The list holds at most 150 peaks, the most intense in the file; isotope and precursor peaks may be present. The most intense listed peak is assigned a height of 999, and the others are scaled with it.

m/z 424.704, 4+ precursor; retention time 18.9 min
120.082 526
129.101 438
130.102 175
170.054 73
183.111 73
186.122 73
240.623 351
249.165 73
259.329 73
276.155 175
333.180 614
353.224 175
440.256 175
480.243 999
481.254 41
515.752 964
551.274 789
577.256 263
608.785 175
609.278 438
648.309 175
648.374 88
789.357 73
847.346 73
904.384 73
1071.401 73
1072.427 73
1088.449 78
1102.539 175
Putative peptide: KLESSAHYNADFGKE, probability 90%
Mods: none; Intensity explained: 72%; Backbone bonds with an ion: 5 of 14; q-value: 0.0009; Source protein: 26S proteasome regulatory subunit 10B homolog A (LOC101492658, A0A1S2Y8C8); Neutral mass: 1694.787 Da; Order taken from the database: K1-N9, K14-E15
Peak labels: y4 480.24; b9++ 515.75; b10++ 551.27; y3 333.18; imm. F 120.08; y4++ 240.62; y5-H2O 577.26; y2 276.16; b3-H2O 353.22; b4-H2O 440.26; b11++ 608.79; y6-H2O 648.31; GK internal 186.12

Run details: Taxon: Cicer arietinum. Phenol extraction with methanolic ammonium acetate precipitation, TFE-based in-solution trypsin digestion, TiO2 phosphopeptide enrichment; LC-MS/MS on TripleTOF 6600. Experimental condition: material: seed; extract: TiO2 phosphopeptide enrichment. For digestion, trypsin was used. Instrument = TripleTOF 6600.